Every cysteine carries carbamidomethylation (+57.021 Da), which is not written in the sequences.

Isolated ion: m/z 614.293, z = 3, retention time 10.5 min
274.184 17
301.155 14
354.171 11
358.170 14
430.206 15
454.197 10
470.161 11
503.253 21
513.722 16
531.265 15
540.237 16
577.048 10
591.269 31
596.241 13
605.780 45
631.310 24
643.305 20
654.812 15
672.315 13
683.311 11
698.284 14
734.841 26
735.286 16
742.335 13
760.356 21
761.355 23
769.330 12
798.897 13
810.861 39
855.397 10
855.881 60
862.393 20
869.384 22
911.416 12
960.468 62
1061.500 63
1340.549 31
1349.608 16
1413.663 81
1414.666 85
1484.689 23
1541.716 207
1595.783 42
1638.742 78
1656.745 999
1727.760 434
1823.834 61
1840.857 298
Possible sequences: {"LADGASQHTTVEQDNVR": "firm, 99%"}
Modifications: none; Molecular formula: C74H121N25O30; Theoretical neutral mass: 1839.8711 Da; Explained intensity: 85%; Protein: Coatomer subunit delta (PDIGIT_LOCUS9472, A0A9W4UJB6); Location: 39-55; Protein's organism: Periconia digitata
Fragment matches:
y2: 274.184
y4: 503.253
y5: 631.310
y6: 760.356
y7²⁺: 430.206
y8: 960.468
y9: 1061.500
y9²⁺: 531.265
y12: 1413.663
y13: 1484.689
y14: 1541.716
y15: 1656.745
y16: 1727.760
b7: 643.305
b12²⁺: 605.780
y6-H2O: 742.335
y10-NH3²⁺: 591.269
y11-H2O²⁺: 654.812
y15-H2O: 1638.742
y16-H2O²⁺: 855.397
y16-NH3²⁺: 855.881
prec: 1840.857
internal SQHT: 454.197
y12 13C: 1414.666

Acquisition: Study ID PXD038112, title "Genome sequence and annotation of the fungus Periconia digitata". The sample was taken from Periconia digitata. Conditions of this sample: strain: Y3 (CNCM I-4278); material: mycelium. Proteolysis was carried out with trypsin. Instrument of acquisition: timsTOF Pro.